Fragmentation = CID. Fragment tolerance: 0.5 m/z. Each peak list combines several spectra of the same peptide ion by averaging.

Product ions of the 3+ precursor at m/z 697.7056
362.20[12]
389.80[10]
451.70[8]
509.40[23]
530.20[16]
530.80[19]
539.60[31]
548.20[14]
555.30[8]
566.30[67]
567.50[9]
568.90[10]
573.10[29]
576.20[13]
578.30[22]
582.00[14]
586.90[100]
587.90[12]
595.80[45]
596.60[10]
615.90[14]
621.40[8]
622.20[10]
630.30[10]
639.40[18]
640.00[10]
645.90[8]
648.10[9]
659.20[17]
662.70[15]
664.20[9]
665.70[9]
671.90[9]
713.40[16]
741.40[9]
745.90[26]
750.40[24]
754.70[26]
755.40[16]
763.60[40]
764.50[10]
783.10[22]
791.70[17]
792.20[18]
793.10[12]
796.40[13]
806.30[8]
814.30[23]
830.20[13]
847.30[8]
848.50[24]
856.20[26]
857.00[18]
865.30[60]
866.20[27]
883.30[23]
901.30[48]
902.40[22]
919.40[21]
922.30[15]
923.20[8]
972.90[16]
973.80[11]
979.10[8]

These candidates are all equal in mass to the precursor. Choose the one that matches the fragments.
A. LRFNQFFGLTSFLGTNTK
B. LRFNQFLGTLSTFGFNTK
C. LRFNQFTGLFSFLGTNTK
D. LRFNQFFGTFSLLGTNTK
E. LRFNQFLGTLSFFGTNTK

B fits best. Matched b and y ions per candidate: 6 for A, 19 for B, 7 for C, 7 for D and 14 for E.

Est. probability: 0.99
Peak identities: y3 = 362.20 | b9++ = 539.60 | y5-H2O = 548.20 | y5 = 566.30 | y11++ = 586.90 | b10++ = 595.80 | b11++ = 639.40 | b5 = 659.20 | y6 = 713.40 | b13++ = 763.60 | b6 = 806.30 | y7 = 814.30 | b15++ = 865.30 | y8 = 901.30 | y8 13C = 902.40 | b7 = 919.40 | b16++ = 922.30 | b17++ = 972.90